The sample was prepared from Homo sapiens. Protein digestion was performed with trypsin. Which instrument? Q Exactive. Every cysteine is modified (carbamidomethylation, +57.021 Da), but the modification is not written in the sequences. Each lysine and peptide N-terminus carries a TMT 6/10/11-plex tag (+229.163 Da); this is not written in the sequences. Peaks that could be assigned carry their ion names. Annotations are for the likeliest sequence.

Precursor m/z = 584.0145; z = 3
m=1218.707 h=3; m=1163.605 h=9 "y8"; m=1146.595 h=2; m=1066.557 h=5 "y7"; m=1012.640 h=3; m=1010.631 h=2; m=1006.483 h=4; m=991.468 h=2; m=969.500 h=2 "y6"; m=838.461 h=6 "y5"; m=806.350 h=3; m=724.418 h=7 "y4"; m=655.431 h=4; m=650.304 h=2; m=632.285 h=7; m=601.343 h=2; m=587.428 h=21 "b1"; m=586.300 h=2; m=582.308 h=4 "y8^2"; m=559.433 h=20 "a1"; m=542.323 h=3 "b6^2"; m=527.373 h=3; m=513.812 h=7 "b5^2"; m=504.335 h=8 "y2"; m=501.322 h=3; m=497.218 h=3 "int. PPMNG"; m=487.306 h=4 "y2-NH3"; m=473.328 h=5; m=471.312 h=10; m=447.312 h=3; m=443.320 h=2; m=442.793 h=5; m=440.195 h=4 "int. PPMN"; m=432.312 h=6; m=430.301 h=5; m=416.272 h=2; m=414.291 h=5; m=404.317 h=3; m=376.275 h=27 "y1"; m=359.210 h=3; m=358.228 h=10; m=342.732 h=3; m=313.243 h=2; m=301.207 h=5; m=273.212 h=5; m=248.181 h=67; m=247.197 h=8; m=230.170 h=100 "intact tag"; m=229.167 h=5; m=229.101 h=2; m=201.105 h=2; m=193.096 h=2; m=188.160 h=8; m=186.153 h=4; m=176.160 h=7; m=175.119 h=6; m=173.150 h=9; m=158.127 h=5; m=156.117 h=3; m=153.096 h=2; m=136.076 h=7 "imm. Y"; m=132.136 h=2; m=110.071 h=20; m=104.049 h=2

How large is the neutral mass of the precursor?
By the relation M = (m/z − 1.00728) × 3, M is 1749.022 Da.

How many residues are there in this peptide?
The peptide has 9 residues.

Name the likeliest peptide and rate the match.
KPPMNGYQK
Confidence: 99%

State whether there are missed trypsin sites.
Missed sites: 0.

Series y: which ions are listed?
y1, y2, y4, y5, y6, y7 and y8.

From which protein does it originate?
Nucleolar transcription factor 1 (UBTF, P17480), residues 569 to 577 (not unique: other genes encoding it, 1).

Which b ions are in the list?
b1, b5 and b6.